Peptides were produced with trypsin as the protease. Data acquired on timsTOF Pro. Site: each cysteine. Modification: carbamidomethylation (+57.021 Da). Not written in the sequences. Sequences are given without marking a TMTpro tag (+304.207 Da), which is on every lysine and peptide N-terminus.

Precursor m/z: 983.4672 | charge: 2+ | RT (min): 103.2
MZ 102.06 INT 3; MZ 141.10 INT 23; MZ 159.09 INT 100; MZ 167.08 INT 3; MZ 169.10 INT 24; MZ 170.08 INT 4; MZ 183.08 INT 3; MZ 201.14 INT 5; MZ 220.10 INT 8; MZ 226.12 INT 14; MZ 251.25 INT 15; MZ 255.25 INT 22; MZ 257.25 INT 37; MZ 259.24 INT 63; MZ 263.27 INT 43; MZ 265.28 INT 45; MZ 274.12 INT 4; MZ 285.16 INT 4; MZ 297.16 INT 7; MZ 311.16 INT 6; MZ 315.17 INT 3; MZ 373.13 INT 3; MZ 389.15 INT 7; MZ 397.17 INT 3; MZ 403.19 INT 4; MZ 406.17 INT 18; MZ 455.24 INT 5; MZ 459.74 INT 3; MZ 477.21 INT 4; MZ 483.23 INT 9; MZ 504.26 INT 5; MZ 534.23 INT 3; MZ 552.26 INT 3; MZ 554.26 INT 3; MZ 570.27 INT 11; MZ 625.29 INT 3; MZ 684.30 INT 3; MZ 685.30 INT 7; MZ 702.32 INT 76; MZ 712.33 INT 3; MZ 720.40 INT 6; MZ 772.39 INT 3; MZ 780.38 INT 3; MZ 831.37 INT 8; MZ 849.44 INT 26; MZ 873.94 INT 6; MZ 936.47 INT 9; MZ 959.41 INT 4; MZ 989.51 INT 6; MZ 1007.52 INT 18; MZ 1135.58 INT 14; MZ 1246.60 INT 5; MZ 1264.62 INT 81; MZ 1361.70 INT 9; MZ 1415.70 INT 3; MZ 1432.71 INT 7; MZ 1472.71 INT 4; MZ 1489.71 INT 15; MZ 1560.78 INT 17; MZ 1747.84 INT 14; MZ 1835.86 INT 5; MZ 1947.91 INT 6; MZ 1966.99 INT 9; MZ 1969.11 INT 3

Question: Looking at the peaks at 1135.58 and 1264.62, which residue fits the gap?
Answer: The residue matching the gap of 129.04 is glutamate (E), residue mass 129.04.

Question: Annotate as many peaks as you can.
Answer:
- y2 +SN, 220.10
- y3 +W, 406.17
- y4 +A, 477.21
- y5 +G, 534.23
- y7 +PA, 702.32
- y8 +E, 831.37
- y9 +Q, 959.41
- b4, 720.40
- b5 +E, 849.44
- b6 +S, 936.47
- b7 +A, 1007.52
- b8 +Q, 1135.58
- b9 +E, 1264.62
- b11 +PA, 1432.71
- b12 +G, 1489.71
- b13 +A, 1560.78
- y3-NH3, 389.15
- y7-H2O, 684.30
- y7-NH3, 685.30
- b7-H2O, 989.51
- b9-H2O, 1246.60
- b11-NH3, 1415.70
- b12-NH3, 1472.71
- int PA-CO, 141.10
- int PA, 169.10
- int PAG, 226.12
- int WS, 274.12
- int PAGA, 297.16
- int PAGAWS, 570.27
- W immonium, 159.09

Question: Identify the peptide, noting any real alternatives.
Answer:
- AACLESAQEPAGAWSN, probability 99%

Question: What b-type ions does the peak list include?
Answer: b4, b5, b6, b7, b8, b9, b11, b12 and b13.